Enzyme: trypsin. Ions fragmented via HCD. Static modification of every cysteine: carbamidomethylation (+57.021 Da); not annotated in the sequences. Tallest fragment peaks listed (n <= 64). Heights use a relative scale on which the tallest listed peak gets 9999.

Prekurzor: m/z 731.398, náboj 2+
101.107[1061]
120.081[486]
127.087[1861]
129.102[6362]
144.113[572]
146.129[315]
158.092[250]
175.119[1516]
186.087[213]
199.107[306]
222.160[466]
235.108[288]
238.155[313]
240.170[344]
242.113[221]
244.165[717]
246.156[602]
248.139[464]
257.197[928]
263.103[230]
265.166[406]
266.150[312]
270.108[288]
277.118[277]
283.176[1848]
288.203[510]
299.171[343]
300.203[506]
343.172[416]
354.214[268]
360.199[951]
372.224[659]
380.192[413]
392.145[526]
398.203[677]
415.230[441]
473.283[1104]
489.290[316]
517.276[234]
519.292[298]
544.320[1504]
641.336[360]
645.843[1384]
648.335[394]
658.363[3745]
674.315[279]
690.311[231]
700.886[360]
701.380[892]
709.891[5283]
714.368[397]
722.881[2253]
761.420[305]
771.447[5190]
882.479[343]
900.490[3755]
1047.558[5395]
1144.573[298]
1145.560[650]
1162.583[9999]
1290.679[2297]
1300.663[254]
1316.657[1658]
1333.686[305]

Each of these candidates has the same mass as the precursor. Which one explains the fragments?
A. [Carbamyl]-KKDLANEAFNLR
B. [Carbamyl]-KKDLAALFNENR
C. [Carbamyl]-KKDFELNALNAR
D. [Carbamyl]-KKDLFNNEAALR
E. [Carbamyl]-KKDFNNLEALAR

(C)
b and y ions matched in the spectrum: 8 for A, 7 for B, 14 for C, 8 for D and 9 for E.

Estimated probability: 0.99
Fragment annotation:
- y1, 175.12
- y2, 246.16
- y3, 360.20
- y4, 473.28
- y5, 544.32
- y6, 658.36
- y7, 771.45
- y8, 900.49
- y9, 1047.56
- y10, 1162.58
- y11, 1290.68
- y11 2+, 645.84
- b2, 300.20
- b3, 415.23
- y1-NH3, 158.09
- y3-NH3, 343.17
- y6-NH3, 641.34
- y8-H2O, 882.48
- y10-H2O, 1144.57
- y10-NH3, 1145.56
- b2-NH3, 283.18
- b3-NH3, 398.20
- b5-NH3, 674.32
- a1, 144.11
- precursor-NH3 2+, 722.88
- internal-NA, 186.09
- internal-DF-CO, 235.11
- internal-DF, 263.10
- internal-FE, 277.12
- internal-LNA, 299.17
- internal-DFE, 392.15
- imm(K), 101.11
- imm(F), 120.08